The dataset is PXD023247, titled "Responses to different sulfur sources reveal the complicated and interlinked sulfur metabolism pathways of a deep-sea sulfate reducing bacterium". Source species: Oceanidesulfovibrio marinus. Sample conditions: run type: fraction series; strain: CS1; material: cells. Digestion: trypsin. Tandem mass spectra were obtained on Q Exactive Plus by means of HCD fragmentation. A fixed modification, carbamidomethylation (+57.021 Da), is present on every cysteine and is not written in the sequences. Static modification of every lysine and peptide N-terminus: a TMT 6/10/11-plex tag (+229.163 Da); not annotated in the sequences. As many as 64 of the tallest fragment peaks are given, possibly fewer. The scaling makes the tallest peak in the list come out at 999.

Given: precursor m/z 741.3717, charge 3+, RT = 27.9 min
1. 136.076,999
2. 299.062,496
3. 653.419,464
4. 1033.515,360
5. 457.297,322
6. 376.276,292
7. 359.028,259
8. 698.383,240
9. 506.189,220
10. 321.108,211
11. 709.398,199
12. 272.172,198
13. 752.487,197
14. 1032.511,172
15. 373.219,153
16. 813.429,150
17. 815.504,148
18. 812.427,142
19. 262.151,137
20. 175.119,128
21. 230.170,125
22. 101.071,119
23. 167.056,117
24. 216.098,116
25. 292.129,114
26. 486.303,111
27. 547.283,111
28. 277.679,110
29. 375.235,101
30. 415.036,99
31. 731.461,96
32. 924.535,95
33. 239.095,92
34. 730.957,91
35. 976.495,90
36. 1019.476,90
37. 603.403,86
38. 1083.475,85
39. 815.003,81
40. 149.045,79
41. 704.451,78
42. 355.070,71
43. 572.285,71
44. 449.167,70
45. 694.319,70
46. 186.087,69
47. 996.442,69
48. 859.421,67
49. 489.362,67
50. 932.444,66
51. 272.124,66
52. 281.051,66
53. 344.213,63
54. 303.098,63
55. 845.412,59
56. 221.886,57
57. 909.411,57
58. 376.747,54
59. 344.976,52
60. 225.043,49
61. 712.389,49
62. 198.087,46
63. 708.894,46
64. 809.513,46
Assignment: NIPVVGDSQSSSQM[+15.9949]GDISR
Confidence: secure
Elemental formula: C87[13C]4H153N26[15N]O35S; Intensity explained: 28%; Backbone bonds with an ion: 14 of 18; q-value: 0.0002
What each peak is: [(175.119, "y1"), (262.151, "y2"), (375.235, "y3"), (547.283, "y5"), (694.319, "y6"), (909.411, "y8"), (996.442, "y9"), (1083.475, "y10"), (344.213, "b1"), (457.297, "b2"), (653.419, "b4"), (752.487, "b5"), (809.513, "b6"), (924.535, "b7"), (845.412, "y8-CH4SO"), (932.444, "y9-CH4SO"), (1019.476, "y10-CH4SO"), (272.124, "internal VGD"), (101.071, "imm Q"), (230.170, "cleaved tag")]